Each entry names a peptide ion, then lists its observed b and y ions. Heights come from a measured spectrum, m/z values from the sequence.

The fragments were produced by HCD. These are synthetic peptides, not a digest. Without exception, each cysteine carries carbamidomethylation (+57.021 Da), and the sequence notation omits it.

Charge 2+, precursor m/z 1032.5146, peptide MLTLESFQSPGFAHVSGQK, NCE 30
1027.532   999 "y10"
1114.564   558 "y11"
346.180   422 "b3"
419.225   340 "y4"
245.132   270 "b2"
655.352   261 "y6"
1476.723   223 "y14"
726.389   211 "y7"
518.293   182 "y5"
1389.691   138 "y13"
1242.623   126 "y12"
930.479   123 "y9"
1605.766   94 "y15"
332.193   93 "y3"
588.306   87 "b5"
873.458   61 "y8"
675.338   53 "b6"
459.264   50 "b4"
147.113   46 "y1"
803.386   45 "y15(2+)"
1037.497   39 "b9"
910.452   37 "y17(2+)"
950.465   36 "b8"
859.928   34 "y16(2+)"
822.407   33 "b7"
738.865   19 "y14(2+)"
514.270   18 "y10(2+)"
557.786   14 "y11(2+)"
823.406   14 "b15(2+)"
1718.850   13 "y16"
1546.736   12 "b14"
275.171   12 "y2"

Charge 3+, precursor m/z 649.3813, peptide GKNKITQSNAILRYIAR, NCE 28
703.399   999 "y12(2+)"
759.941   943 "y13(2+)"
823.989   416 "y14(2+)"
881.010   384 "y15(2+)"
186.124   185 "b2"
652.875   147 "y11(2+)"
428.262   109 "b4"
175.119   101 "y1"
300.167   97 "b3"
541.346   88 "b5"
588.846   87 "y10(2+)"
886.513   32 "b16(2+)"
545.330   21 "y9(2+)"
794.452   13 "b14(2+)"
521.786   12 "b10(2+)"
522.303   10 "y4"

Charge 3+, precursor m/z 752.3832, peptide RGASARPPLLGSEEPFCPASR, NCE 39
834.393   999 "y7"
711.378   976 "b14(2+)"
175.119   935 "y1"
646.857   458 "b13(2+)"
430.241   457 "y4"
1236.531   314 "y11"
963.435   279 "y8"
1349.615   235 "y12"
443.236   232 "b5"
833.439   223 "b16(2+)"
590.259   205 "y10(2+)"
590.271   205 "y5"
1050.021   188 "y20(2+)"
828.906   149 "y15(2+)"
300.172   143 "b6(2+)"
1041.015   135 "b20(2+)"
737.340   134 "y6"
1656.805   121 "y15"
262.151   118 "y2"
1179.510   108 "y10"
913.454   94 "b17(2+)"
1021.510   88 "y19(2+)"

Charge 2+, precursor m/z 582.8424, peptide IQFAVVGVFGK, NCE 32
923.535   999 "y9"
242.150   623 "b2"
606.361   345 "y6"
507.293   326 "y5"
776.466   308 "y8"
351.203   300 "y3"
705.429   196 "y7"
389.218   92 "b3"
204.134   90 "y2"
450.271   57 "y4"
1051.594   46 "y10"
460.255   44 "b4"
147.113   25 "y1"
559.324   17 "b5"

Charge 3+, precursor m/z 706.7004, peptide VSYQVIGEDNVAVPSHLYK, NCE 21
771.402   999 "y14(2+)"
744.404   969 "y6"
714.859   790 "y13(2+)"
820.936   563 "y15(2+)"
577.298   380 "b5"
478.230   366 "b4"
914.509   352 "y8"
884.965   289 "y16(2+)"
690.382   274 "b6"
966.497   243 "y17(2+)"
372.706   219 "y6(2+)"
187.108   213 "b2"
843.472   199 "y7"
1010.013   172 "y18(2+)"
1105.516   129 "b10"
686.349   111 "y12(2+)"
876.446   107 "b8"
1275.622   67 "b12"
422.240   64 "y7(2+)"
457.758   61 "y8(2+)"
350.171   55 "b3"
310.176   39 "y2"
564.314   38 "y10(2+)"
621.828   37 "y11(2+)"
647.351   34 "y5"
1204.584   30 "b11"
147.113   30 "y1"
747.404   30 "b7"
423.260   24 "y3"
991.473   20 "b9"
507.293   17 "y9(2+)"

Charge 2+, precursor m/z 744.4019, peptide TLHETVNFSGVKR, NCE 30
637.336   999 "y11(2+)"
1007.563   410 "y9"
1136.606   347 "y10"
352.198   282 "b3"
807.447   180 "y7"
481.241   161 "b4"
175.119   130 "y1"
906.516   120 "y8"
681.357   111 "b6"
582.288   94 "b5"
1273.665   70 "y11"
693.404   68 "y6"
546.336   54 "y5"
459.304   44 "y4"
693.878   43 "y12(2+)"
215.139   22 "b2"
303.214   17 "y2"
568.807   16 "y10(2+)"

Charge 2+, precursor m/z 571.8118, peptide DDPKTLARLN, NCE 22
456.785   999 "y8(2+)"
514.298   56 "y9(2+)"
687.415   55 "y6"
505.785   25 "b9(2+)"
586.367   25 "y5"
473.283   17 "y4"
557.257   9 "b5"
133.061   7 "y1"
402.246   7 "y3"
456.209   7 "b4"
408.259   6 "y7(2+)"
449.243   5 "b8(2+)"
815.510   5 "y7"
328.114   5 "b3"
231.061   4 "b2"
897.479   4 "b8"
246.145   4 "y2"
912.562   3 "y8"
741.378   3 "b7"

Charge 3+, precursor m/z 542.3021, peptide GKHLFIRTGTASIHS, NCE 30
651.862   999 "y12(2+)"
720.391   984 "y13(2+)"
595.320   751 "y11(2+)"
243.109   671 "y2"
691.899   604 "b13(2+)"
635.357   554 "b12(2+)"
186.124   488 "b2"
436.267   172 "b4"
323.183   142 "b3"
521.786   128 "y10(2+)"
106.050   107 "y1"
583.335   66 "b5"

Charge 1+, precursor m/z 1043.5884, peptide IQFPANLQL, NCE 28
655.377   999 "y6"
802.446   581 "y7"
784.435   326 "b7"
671.351   197 "b6"
242.150   150 "b2"
389.218   111 "b3"
912.494   110 "b8"
557.308   64 "b5"
260.160   45 "y2"
487.287   32 "y4"
930.504   26 "y8"

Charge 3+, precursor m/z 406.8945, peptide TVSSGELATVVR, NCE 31
175.119   999 "y1"
201.123   905 "b2"
545.341   633 "y5"
274.187   549 "y2"
474.303   372 "y4"
658.425   246 "y6"
373.256   186 "y3"
844.489   169 "y8"

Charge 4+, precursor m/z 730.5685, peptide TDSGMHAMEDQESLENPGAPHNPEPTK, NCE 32
572.791   999 "y11(2+)"
919.463   713 "y8"
1144.575   438 "y11"
345.213   436 "y3"
217.082   370 "b2"
571.309   320 "y5"
685.352   264 "y6"
629.812   262 "y12(2+)"
460.235   260 "y8(2+)"
1075.382   231 "b10"
794.392   196 "y15(2+)"
694.334   183 "y13(2+)"
700.272   173 "b7"
960.355   171 "b9"
1203.441   156 "b11"
831.312   145 "b8"
831.325   145 "b15(2+)"
1047.522   124 "y10"
602.224   123 "b11(2+)"
538.195   118 "b10(2+)"
629.235   109 "b6"
750.876   109 "y14(2+)"
147.113   88 "y1"
990.500   86 "y9"
666.745   81 "b12(2+)"
524.265   77 "y10(2+)"
858.913   62 "y16(2+)"
822.410   61 "y7"
1258.617   59 "y12"
1332.483   56 "b12"
248.160   51 "y2"
495.754   50 "y9(2+)"
304.114   43 "b3"
710.261   31 "b13(2+)"
411.709   29 "y7(2+)"
382.196   28 "y11(3+)"
1387.660   24 "y13"
474.256   23 "y4"
480.681   20 "b9(2+)"
1419.515   19 "b13"
980.456   17 "y18(2+)"
315.121   12 "b6(2+)"